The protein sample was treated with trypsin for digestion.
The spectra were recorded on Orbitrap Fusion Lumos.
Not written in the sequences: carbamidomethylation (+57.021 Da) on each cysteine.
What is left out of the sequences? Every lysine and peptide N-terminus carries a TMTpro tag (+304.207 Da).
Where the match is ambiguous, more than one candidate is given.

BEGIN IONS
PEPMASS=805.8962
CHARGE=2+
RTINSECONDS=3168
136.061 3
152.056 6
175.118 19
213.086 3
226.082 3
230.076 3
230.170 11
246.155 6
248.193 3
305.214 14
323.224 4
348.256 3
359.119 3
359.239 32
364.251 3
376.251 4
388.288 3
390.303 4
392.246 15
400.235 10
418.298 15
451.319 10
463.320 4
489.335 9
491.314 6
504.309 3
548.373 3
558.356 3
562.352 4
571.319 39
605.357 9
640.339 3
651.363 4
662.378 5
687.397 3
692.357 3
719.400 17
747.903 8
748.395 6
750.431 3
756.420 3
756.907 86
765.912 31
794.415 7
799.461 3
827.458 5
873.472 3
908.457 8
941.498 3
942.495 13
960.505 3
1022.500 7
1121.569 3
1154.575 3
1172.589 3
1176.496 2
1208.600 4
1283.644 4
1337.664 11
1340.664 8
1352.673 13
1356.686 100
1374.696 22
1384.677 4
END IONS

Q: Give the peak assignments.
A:
y1 +R	175.118
y2 +A	246.155
y3 +L	359.239
y5 +PD	571.319
b1 +S	392.246
b2 +V	491.314
b3 +N	605.357
b4 +G	662.378
b5 +G	719.400
b7 +PG	873.472
y6-H3PO4	640.339
y8-H3PO4	794.415
y10-H3PO4	908.457
y11-H3PO4	1022.500
y12-H3PO4	1121.569
b8-H3PO4	942.495
b10-H3PO4	1154.575
a1	364.251
a2	463.320
prec-H3PO4++	756.907
PD internal	213.086
cleaved tag	305.214

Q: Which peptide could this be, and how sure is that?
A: SVNGGPGS[Phospho]PDLAR
Confidence in the match: secure, 99%

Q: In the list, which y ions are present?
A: y1, y2, y3 and y5.

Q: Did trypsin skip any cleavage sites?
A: No missed sites.

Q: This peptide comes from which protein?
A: Protocadherin 7 (Pcdh7, A0A0A6YY83), residues 982 to 994.

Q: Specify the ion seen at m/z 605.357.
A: m/z 605.357 = b3; the first 3 residues (SVN), charge 1+.